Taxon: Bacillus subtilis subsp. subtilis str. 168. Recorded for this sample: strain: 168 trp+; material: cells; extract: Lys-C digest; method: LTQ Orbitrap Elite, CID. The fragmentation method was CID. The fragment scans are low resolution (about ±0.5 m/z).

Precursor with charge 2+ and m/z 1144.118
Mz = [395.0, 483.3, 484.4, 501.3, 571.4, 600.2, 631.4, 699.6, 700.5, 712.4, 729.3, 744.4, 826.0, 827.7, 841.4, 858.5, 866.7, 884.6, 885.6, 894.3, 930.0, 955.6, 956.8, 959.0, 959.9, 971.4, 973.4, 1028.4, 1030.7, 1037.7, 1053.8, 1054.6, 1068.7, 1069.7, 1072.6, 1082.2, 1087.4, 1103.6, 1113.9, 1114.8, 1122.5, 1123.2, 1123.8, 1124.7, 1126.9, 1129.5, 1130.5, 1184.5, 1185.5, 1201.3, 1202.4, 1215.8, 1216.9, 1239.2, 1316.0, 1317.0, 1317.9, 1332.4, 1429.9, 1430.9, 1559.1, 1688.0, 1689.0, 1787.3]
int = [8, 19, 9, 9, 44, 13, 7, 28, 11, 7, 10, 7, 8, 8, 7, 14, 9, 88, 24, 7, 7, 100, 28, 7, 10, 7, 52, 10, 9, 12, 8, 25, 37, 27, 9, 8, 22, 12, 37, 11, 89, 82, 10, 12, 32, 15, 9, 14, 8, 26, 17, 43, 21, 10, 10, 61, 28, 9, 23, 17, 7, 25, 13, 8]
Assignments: y5 (571.4), y6 (699.6), y7 (827.7), y8 (884.6), y9 (955.6), y10 (1068.7), y11 (1215.8), y12 (1317.0), y13 (1429.9), y14 (1559.1), y15 (1688.0), y16(2+) (894.3), y17(2+) (930.0), y18(2+) (973.4), y19(2+) (1030.7), y20(2+) (1087.4), b5 (501.3), b6 (600.2), b7 (729.3), b8 (858.5), b9 (971.4), b10 (1072.6), y8-H2O (866.7), b5-H2O (483.3), b7-NH3 (712.4), b8-NH3 (841.4), b10-H2O (1054.6), y6+i (700.5), y8+i (885.6), y10+i (1069.7), y11+i (1216.9), y12+i (1317.9), y13+i (1430.9), y15+i (1689.0)
Proposed sequence: [Carbamyl]-AIDSAVEELTFIAGQKPVVTR
Confidence: more likely than not, 75%